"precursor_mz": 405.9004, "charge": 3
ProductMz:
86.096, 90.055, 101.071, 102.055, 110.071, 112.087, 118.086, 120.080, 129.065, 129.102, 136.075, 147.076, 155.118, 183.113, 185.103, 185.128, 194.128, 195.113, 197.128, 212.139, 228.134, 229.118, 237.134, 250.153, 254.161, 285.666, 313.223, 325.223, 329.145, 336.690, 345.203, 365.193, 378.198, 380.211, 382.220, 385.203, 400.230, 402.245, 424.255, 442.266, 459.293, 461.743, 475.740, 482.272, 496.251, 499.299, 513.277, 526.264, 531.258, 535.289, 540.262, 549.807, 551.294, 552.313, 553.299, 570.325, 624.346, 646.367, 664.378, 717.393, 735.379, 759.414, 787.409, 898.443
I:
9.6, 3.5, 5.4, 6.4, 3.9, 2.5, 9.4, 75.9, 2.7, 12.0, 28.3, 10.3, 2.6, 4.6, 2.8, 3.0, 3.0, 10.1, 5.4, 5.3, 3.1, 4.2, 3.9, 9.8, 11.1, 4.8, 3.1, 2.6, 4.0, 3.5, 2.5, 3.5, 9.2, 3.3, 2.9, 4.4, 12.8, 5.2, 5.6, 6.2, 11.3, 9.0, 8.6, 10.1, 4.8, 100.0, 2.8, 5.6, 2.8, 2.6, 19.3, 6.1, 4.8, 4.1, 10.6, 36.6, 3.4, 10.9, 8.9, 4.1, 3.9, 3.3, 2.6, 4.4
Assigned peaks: y1 +V at 118.086 | y3 +RQ at 402.245 | y4 +P at 499.299 | y4 2+ at 250.153 | y5 +F at 646.367 | b3 +KLA at 313.223 | b4 +E at 442.266 | b5 +Q at 570.325 | b5 2+ at 285.666 | b6 +F at 717.393 | b9 2+ +PRQ at 549.807 | y2-H2O at 228.134 | y2-NH3 at 229.118 | y4-NH3 at 482.272 | y9-H2O 2+ at 535.289 | b4-H2O at 424.255 | b5-H2O at 552.313 | b5-NH3 at 553.299 | int(LA) at 185.128 | int(PR) at 254.161 | int(AEQ) at 329.145 | int(PRQ) at 382.220 | Imm-L/I at 86.096 | Imm-Q at 101.071 | Imm-E at 102.055 | Imm-R-NH3 at 112.087 | Imm-F at 120.080
Best match: KLAEQFPRQV 99%
Modified residues: none | Elemental formula: C55H90N16O15 | Intensity explained: 60% | Backbone bonds with an ion: 6 of 9 | Protein: Transcription factor BTF3 homolog 4 (BTF3L4, Q96K17) | Order not shown by the fragments: K1-A3, R8-Q9

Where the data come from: The sample was taken from Homo sapiens. Experimental condition: run type: fraction series; strain: SK-N-MC expressing HLA-A*02:01; material: cells; health: Ewing sarcoma; treatment: interferon gamma; dose: 100 IU/mL; time: 24 h; extract: HLA class I peptides (bb7.2 immunoprecipitation); fraction: 6. Protease treatment was omitted before the peptides were measured. Fragment spectra were generated by HCD and measured on Orbitrap Fusion.